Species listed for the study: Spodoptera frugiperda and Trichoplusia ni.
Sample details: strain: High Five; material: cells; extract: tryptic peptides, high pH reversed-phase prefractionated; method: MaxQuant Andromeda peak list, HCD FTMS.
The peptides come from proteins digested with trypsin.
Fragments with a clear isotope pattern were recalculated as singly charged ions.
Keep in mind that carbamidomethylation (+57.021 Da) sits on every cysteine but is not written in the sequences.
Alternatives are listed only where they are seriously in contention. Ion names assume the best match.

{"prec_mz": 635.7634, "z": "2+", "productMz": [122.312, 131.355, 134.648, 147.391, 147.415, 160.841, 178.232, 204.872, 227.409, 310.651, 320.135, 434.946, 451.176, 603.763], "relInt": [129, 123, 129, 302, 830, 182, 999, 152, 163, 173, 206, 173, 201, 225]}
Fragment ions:
  320.135 b3
  451.176 b4
  603.763 precursor-CH4SO++
Likeliest peptide: [Gln->pyro-Glu]-QAHMM[Oxidation]GPDQEK - 0.55; else [Gln->pyro-Glu]-QAHM[Oxidation]MGPDQEK - 0.05; else something else - 0.40
Localization is not certain.